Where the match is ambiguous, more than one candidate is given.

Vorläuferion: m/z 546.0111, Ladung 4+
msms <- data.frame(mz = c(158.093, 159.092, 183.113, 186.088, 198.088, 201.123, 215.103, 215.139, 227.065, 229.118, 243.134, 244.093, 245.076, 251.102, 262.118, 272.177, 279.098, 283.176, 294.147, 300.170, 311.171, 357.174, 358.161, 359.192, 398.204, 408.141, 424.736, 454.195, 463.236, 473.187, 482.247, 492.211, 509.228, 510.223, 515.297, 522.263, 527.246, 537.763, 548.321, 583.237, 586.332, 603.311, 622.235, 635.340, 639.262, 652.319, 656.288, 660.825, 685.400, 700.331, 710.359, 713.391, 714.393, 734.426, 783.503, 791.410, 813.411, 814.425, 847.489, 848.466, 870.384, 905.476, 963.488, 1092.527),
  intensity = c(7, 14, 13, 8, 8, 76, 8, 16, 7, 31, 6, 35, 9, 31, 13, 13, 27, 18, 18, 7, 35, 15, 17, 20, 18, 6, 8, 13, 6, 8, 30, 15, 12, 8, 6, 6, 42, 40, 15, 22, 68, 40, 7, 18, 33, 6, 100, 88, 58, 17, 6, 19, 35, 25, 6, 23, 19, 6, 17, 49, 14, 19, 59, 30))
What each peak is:
y3: 359.19
y4: 515.30
y5: 586.33
y6: 685.40
y7: 848.47
y7^2: 424.74
y8: 963.49
y8^2: 482.25
y9: 1092.53
y10^2: 603.31
y11^2: 660.83
y12^2: 710.36
y9-18^2: 537.76
y11-17^2: 652.32
internal EEV: 358.16
internal EDY: 408.14
internal EEVD: 473.19
Call: (ac)-M(ox)NLSEEVDLEDYVARPDK
Probability: 90%
Matched intensity: 37%; Cleavages seen: 10 of 17; Measured neutral mass: 2180.015 Da; Order not fixed by the main ion series: M1-E6, P16-K18

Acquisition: Source organism: Homo sapiens. Experimental condition: run type: fraction series; strain: MHCC97H; material: cells; health: hepatocellular carcinoma; method: Q Exactive, data-dependent LC-MS/MS; fraction: fraction 23. Fragmentation type: HCD.